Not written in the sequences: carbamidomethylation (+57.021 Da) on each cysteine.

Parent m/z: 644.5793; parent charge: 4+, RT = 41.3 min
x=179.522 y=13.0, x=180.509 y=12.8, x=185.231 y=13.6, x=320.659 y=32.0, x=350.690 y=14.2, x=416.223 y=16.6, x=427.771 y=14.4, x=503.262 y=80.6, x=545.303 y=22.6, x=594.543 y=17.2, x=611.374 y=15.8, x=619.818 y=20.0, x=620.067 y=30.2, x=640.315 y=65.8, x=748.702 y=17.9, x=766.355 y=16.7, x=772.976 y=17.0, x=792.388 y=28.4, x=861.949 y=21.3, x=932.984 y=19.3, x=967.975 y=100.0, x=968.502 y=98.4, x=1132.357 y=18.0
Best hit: VTMATHPDGFRLEGPLAAAHSSGPR [90%]
Modifications: none; Share of listed intensity explained: 56%; Backbone bonds with an ion: 7 of 24; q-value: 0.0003
Marked peaks: 320.659 = y6²⁺ | 416.223 = y4 | 503.262 = y5 | 594.543 = y23⁴⁺ | 640.315 = y6 | 748.702 = y22³⁺ | 792.388 = y23³⁺ | 861.949 = b16²⁺ | 932.984 = b18²⁺ | 968.502 = b19²⁺

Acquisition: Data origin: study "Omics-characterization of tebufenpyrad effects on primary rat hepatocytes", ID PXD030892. Derived from Rattus norvegicus. Recorded for this sample: treatment: vehicle (DMSO); dose: 0 µM (1% DMSO); time: 24 h. Digestion enzyme: trypsin. What were the spectra measured on? Q Exactive.